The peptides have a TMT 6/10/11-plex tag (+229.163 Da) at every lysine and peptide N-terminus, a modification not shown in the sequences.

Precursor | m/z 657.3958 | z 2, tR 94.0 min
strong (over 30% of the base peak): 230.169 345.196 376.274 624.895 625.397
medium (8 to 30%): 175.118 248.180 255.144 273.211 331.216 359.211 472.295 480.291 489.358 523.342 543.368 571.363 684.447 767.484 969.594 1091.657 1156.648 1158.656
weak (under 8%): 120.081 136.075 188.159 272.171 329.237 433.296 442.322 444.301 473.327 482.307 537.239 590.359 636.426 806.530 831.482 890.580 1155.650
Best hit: ELVLM[+15.9949]PLPR with an M+1 precursor (90%) / DYGLFLK (10%)
Mods: oxidation on M5; Molecular formula: C57[13C]4H106N13[15N]O15S; Calculated monoisotopic mass: 1311.7787 Da; Observed mass: 1312.777 Da (M+1 peak); Residues the ladder does not order: P6-L7
Fragment assignments under the best match: 625.397 [p-CH4SO 2+ isotope] | 230.169 [tag ion] | 624.895 [p-CH4SO 2+] | 255.144 [y(2)-NH3] | 359.211 [b(1)] | 684.447 [b(4)] | 543.368 [a(3)] | 472.295 [b(2)] | 571.363 [b(3)] | 175.118 [y(1)] | 767.484 [b(5)-CH4SO] | 331.216 [a(1)] | 890.580 [y(8)-CH4SO] | 831.482 [b(5)] | 272.171 [y(2)] | 482.307 [y(4)] | 444.301 [a(2)]

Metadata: The sample was taken from Drosophila melanogaster. The sample: run type: fraction series; strain: w1118; material: thorax (skeletal muscle), male; mixed conditions: age 1 week and 8 weeks; fraction: 4. The protein sample was treated with trypsin for digestion. Fragmentation was carried out by HCD, with Orbitrap Fusion as the instrument.